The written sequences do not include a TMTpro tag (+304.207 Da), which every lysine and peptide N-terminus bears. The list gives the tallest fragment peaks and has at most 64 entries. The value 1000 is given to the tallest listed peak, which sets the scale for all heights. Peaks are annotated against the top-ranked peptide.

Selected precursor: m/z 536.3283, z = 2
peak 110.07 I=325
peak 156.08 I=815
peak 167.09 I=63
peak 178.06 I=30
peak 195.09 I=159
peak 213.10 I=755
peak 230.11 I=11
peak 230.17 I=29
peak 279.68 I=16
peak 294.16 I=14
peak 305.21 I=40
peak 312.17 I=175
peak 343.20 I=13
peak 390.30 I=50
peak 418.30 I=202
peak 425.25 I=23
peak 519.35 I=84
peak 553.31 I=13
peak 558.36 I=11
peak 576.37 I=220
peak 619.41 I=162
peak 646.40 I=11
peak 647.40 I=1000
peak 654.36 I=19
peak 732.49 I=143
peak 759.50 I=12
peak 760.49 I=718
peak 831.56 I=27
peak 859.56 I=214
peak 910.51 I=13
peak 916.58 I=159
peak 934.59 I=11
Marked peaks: 156.08: y1; 213.10: y2; 312.17: y3; 425.25: y4; 553.31: y6; 654.36: y7; 418.30: b1; 519.35: b2; 576.37: b3; 647.40: b4; 760.49: b5; 859.56: b6; 916.58: b7; 195.09: y2-H2O; 294.16: y3-H2O; 558.36: b3-H2O; 390.30: a1; 619.41: a4; 732.49: a5; 831.56: a6; 230.11: int TGA; 343.20: int TGAI; 110.07: H immonium; 305.21: tag ion
Suggested sequence: LTGAIVGH
Posterior probability: 0.99
Could also be: none
Mods: only the fixed ones; Molecular formula: C42[13C]7H83N11[15N]2O13; Theoretical neutral mass: 1070.6409 Da; Precursor error: +1.1 ppm; Bonds covered: 7 of 7; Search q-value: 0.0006; Source protein: Probable D-lactate dehydrogenase, mitochondrial (Ldhd, Q7TNG8); Location: 391-398; Protein's organism: Mus musculus; Measured neutral mass: 1070.642 Da; Termini: one end was not made by the enzyme; Order taken from the database: none

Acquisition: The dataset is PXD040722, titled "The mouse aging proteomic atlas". Origin (species): Mus musculus. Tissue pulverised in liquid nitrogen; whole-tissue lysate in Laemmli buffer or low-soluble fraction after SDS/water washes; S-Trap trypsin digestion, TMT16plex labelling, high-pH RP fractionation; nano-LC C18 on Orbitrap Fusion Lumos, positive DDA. Sample details: strain: C57BL/6J; genotype: wild type; mixed in run: ages 6, 15, 24 and 30 months. The sample was digested using trypsin. Instrument of acquisition: Orbitrap Fusion Lumos.